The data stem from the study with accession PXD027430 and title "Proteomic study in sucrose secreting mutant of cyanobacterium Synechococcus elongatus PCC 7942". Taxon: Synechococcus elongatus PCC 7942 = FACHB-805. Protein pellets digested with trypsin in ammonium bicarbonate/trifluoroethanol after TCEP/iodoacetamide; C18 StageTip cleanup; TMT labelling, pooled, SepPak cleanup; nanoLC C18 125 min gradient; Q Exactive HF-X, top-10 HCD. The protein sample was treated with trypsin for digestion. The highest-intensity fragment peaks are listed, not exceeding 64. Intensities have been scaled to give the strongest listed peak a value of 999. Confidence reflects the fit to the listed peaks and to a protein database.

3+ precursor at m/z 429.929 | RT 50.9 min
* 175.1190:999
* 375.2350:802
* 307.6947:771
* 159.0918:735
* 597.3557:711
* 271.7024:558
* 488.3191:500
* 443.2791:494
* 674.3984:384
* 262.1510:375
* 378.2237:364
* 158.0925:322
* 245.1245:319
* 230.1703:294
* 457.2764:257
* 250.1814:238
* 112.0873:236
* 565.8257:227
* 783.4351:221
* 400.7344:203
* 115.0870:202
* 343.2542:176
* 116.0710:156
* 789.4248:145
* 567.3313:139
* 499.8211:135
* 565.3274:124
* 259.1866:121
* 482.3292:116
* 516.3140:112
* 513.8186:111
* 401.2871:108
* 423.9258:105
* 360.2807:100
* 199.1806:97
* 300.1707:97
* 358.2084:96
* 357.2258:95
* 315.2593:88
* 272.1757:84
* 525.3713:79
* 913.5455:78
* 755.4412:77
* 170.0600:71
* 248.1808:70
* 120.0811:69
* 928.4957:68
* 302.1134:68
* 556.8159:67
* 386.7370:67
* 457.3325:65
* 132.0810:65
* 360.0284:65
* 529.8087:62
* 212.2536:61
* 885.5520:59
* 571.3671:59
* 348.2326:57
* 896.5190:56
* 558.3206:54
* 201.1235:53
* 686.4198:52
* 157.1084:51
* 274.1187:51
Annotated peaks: [(112.0873, "R-NH3 immonium"), (157.1084, "y1-H2O"), (158.0925, "y1-NH3"), (159.0918, "W immonium"), (175.1190, "y1"), (201.1235, "int(IS)"), (230.1703, "intact tag"), (245.1245, "y2-NH3"), (250.1814, "b2++"), (262.1510, "y2"), (272.1757, "int(WL-CO)"), (274.1187, "int(DW-CO)"), (300.1707, "int(WL)"), (302.1134, "int(DW)"), (307.6947, "b3++"), (315.2593, "a1"), (343.2542, "b1"), (357.2258, "y3-H2O"), (358.2084, "y3-NH3"), (375.2350, "y3"), (400.7344, "b4++"), (423.9258, "parent-H2O+++"), (457.2764, "b5++"), (482.3292, "b2-NH3"), (488.3191, "y4"), (513.8186, "b6++"), (597.3557, "b3-NH3"), (674.3984, "y5"), (783.4351, "b4-NH3"), (789.4248, "y6"), (885.5520, "a5"), (896.5190, "b5-NH3"), (913.5455, "b5"), (928.4957, "y7-NH3")]
Top candidate: [+229.1629]-LRDWLISR - 99%
Mods: a TMT 6/10/11-plex tag on the N-terminus; Chemical formula: C56[13C]4H99N16[15N]O14; Monoisotopic mass: 1286.7662 Da; Intensity explained: 69%; Backbone bonds with an ion: 7 of 7; Order not fixed by the main ion series: none